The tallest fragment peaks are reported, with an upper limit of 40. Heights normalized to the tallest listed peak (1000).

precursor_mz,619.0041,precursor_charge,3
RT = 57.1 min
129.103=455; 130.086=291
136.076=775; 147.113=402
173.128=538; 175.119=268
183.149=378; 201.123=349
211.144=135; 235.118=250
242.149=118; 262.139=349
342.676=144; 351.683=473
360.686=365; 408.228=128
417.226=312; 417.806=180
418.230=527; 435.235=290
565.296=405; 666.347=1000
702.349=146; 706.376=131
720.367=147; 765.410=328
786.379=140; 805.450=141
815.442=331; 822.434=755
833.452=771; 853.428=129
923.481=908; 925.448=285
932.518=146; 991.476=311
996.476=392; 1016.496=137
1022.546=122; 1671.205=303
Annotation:
- y1-H2O, 129.10
- y1-NH3, 130.09
- y1, 147.11
- internal-IS-CO, 173.13
- a2, 183.15
- internal-IS, 201.12
- b2, 211.14
- internal-HP, 235.12
- y2, 262.14
- b7-H2O++, 351.68
- b7++, 360.69
- b8-H2O++, 408.23
- b8++, 417.23
- y4, 418.23
- b4, 435.24
- y5, 565.30
- y6, 666.35
- b7-H2O, 702.35
- b7, 720.37
- y7, 765.41
- a8, 805.45
- b8-H2O, 815.44
- y8, 822.43
- b8, 833.45
- y9, 923.48
- b9, 932.52
- y10, 1022.55
Top hit: PISHPTSLVTGVTFGVDK (near certain)
Cleavages seen: 12 of 17
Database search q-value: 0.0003
Protein match: Ankyrin 2, isoform U (Ank2, M9MRX4)
Protein's organism: Drosophila melanogaster
Stretches of unproven order: P1-I2, S3-H4, P5-S7, G15-V16

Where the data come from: Sampled organism(s): Drosophila melanogaster. Experimental condition: material: flight muscle. Digestion was done with trypsin. Measured on Q Exactive HF (HCD).